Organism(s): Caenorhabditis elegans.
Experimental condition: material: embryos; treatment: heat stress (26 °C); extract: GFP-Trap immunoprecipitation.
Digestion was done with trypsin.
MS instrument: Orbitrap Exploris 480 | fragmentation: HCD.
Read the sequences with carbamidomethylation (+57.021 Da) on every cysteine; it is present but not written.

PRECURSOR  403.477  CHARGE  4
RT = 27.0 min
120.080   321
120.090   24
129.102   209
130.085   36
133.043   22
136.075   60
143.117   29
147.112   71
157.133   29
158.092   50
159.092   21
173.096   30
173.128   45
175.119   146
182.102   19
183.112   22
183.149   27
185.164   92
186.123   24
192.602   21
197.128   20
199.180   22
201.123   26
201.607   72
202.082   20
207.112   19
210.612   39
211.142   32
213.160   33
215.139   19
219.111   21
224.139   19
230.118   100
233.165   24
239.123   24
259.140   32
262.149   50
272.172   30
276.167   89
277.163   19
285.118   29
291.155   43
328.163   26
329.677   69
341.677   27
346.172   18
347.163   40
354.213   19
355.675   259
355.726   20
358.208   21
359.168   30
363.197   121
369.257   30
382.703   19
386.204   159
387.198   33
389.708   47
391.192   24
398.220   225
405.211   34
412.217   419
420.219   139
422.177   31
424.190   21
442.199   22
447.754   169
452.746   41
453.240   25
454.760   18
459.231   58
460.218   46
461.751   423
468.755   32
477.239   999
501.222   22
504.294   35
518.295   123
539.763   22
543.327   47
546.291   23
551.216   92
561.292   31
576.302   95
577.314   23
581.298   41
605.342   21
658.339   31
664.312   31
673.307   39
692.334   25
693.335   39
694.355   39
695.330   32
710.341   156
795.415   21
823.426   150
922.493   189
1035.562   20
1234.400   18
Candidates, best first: {"KTDVHEIVLVGGSTR": 0.99}
Molecular formula: C69H119N21O23 | Calculated monoisotopic mass: 1609.8788 Da | Explained intensity: 58% | Bonds covered: 10 of 14 | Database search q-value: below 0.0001 | Protein: Endoplasmic reticulum chaperone BiP homolog (hsp-4, P20163) | Location: 355-369 | Species: Caenorhabditis elegans | Neutral mass: 1609.879 Da | Order taken from the database: K1-H5
Fragment matches:
  158.092 y1-NH3+
  173.096 y3-H2O++
  175.119 y1+
  182.102 y3++
  185.164 internal IV-CO
  201.607 y4-H2O++
  202.082 internal GGS
  210.612 y4++
  213.160 internal IV
  230.118 y5-H2O++
  239.123 y5++
  259.140 y2-NH3+
  276.167 y2+
  291.155 b5++
  346.172 y3-NH3+
  347.163 b6-NH3++
  355.675 b6++
  363.197 y3+
  412.217 b7++
  420.219 y4+
  452.746 b8-H2O++
  453.240 b8-NH3++
  459.231 y5-H2O+
  460.218 y5-NH3+
  461.751 b8++
  477.239 y5+
  518.295 b9++
  576.302 y6+
  581.298 b5+
  692.334 b6-H2O+
  710.341 b6+
  823.426 b7+
  922.493 b8+